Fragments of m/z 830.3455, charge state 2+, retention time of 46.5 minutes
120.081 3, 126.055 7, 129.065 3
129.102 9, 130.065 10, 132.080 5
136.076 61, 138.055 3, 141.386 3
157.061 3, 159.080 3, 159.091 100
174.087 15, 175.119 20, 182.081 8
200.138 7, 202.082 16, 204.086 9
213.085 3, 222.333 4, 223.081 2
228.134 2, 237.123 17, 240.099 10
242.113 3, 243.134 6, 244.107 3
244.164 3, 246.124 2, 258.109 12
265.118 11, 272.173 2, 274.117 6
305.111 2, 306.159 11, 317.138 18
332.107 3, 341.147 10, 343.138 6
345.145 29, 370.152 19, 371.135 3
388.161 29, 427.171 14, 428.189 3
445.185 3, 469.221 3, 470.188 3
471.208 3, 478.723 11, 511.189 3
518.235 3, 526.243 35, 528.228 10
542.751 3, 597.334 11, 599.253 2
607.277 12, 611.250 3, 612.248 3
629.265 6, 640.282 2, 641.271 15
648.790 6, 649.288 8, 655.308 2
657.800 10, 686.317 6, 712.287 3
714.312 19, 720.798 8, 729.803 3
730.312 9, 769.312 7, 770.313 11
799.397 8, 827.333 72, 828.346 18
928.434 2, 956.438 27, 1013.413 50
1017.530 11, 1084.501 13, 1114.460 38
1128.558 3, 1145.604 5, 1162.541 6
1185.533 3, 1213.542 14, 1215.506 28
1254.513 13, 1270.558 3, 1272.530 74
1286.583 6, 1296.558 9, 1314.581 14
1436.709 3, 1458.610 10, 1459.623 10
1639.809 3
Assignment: NSWGTTWGEDGYMR
Estimated confidence: 0.99
Mods: none | Molecular formula: C72H98N20O24S | Explained intensity: 57% | Bond coverage: 12 of 13
Fragment matches:
mz,ion
159.09,immonium W
1272.53,y11
827.33,y7
136.08,immonium Y
1013.41,y8
1114.46,y9
526.24,y4
388.16,b3
1215.51,y10
175.12,y1
370.15,b3-H2O
202.08,b2
641.27,y5
174.09,a2
427.17,b4-H2O
1254.51,y11-H2O
770.31,y6
306.16,y2
1459.62,y12 isotope
1458.61,y12
720.80,y12-H2O++
274.12,SW internal
629.27,b6-H2O
371.14,b3-NH3
445.19,b4
729.80,y12++
244.11,WG internal
469.22,y3
599.25,y10-H2O++
246.12,SW-CO internal

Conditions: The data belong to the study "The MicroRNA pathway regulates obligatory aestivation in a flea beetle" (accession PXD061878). The sample under study is from Psylliodes chrysocephalus. Experimental condition: material: whole body, adult females (pool of 4). The digesting enzyme was trypsin. Instrument: Q Exactive; fragmentation: HCD.